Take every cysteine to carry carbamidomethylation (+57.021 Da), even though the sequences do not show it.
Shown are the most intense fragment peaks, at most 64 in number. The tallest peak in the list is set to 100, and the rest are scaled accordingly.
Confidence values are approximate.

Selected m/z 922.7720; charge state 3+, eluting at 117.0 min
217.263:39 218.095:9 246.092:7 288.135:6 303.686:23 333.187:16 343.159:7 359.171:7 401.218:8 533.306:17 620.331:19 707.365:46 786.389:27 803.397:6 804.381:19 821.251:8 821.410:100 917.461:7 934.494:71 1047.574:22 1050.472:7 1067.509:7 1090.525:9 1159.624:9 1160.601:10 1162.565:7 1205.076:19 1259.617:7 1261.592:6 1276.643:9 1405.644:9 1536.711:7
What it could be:
* LGFTVSFSNNYMENDLLNSSSIASR 90%
Chemical formula: C119H184N32O42S | Monoisotopic mass: 2765.2967 Da | Intensity explained: 66% | Backbone bonds with an ion: 10 of 24 | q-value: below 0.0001 | Source protein: LD-carboxypeptidase (IGS65_006985, A0AAX1K178) | Organism: Streptococcus mutans | Measured neutral mass: 2765.294 Da | Residues whose order the peaks leave open: L1-N10, M12-E13, N14-D15, S21-I22, A23-R25
Annotated peaks:
333.187 → y(3)
343.159 → int(NDL)
401.218 → b(4)-H2O
533.306 → y(5)
620.331 → y(6)
707.365 → y(7)
803.397 → y(8)-H2O
804.381 → y(8)-NH3
821.410 → y(8)
917.461 → y(9)-NH3
934.494 → y(9)
1047.574 → y(10)
1050.472 → b(10)-NH3
1067.509 → b(10)
1259.617 → y(12)-NH3
1276.643 → y(12)
1536.711 → y(14)

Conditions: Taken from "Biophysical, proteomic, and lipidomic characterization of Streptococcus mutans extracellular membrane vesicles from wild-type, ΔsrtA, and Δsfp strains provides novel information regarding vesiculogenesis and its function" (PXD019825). Sampled organism(s): Streptococcus mutans serotype C. Experimental condition: material: cytoplasmic membrane; medium: Terleckyj defined medium; genotype: wild type. Peptides were generated by digestion with trypsin. Acquired on Q Exactive HF.